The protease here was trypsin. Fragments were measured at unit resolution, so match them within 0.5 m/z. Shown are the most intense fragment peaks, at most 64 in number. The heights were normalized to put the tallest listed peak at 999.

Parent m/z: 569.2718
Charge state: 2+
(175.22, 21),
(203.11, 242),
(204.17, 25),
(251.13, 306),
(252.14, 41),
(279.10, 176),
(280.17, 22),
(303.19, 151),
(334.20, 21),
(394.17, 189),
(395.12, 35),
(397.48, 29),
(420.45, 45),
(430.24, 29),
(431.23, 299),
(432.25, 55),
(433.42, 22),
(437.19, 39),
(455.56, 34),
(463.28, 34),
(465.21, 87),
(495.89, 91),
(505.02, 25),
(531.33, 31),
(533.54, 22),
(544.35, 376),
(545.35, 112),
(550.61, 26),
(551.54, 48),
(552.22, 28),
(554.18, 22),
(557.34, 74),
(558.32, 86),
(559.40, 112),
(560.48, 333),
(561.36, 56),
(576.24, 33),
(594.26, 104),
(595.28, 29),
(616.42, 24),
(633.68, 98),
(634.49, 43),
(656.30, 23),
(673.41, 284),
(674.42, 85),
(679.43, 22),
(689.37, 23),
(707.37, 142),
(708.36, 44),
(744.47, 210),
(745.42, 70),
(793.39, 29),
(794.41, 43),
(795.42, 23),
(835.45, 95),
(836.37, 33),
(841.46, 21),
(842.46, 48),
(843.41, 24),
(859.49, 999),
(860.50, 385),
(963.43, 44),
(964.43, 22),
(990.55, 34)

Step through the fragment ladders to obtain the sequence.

The precursor m/z of 569.2718 at charge 2+ translates to a neutral mass of 1136.529 Da.

Take water plus a proton (19.018) as the start and read the y series from the C-terminus:
y1 175.22: +156.20 = R
y2 303.19: +127.97 = K/Q
y3 431.23: +128.04 = K/Q
y4 544.35: +113.12 = L/I
y5 673.41: +129.06 = E
y6 744.47: +71.06 = A
y7 859.49: +115.02 = D
y8 990.55: +131.06 = M
Remaining mass between the last y ion and MH+: 146.99 = F

b series from the N-terminal end, starting value H+ (1.007):
b2 279.10: +278.09 = perhaps D + Y, or F + M, or M + M(+15.99) (order unknown)
b3 394.17: +115.07 = D
b4 465.21: +71.04 = A
b5 594.26: +129.05 = E
b6 707.37: +113.11 = L/I
b7 835.45: +128.08 = K/Q
b8 963.43: +127.98 = K/Q
Last b ion to MH+ minus water: 156.10 = R

Calculated mass 1136.528 Da; matched peptide FMDAELQQR. These steps cannot tell L from I or K from Q.

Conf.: very high
Fragment matches: 175.22: y1, 303.19: y2, 431.23: y3, 544.35: y4, 673.41: y5, 744.47: y6, 859.49: y7, 430.24: y7^2+, 990.55: y8, 495.89: y8^2+, 279.10: b2, 394.17: b3, 465.21: b4, 594.26: b5, 707.37: b6, 835.45: b7, 963.43: b8, 656.30: y5-NH3, 841.46: y7-H2O, 842.46: y7-NH3, 576.24: b5-H2O, 689.37: b6-H2O, 251.13: a2, 437.19: a4, 560.48: precursor-H2O^2+, 395.12: b3 13C, 432.25: y3 13C, 545.35: y4 13C, 595.28: b5 13C, 674.42: y5 13C, 708.36: b6 13C, 745.42: y6 13C, 836.37: b7 13C, 843.41: y7-NH3 13C, 860.50: y7 13C, 964.43: b8 13C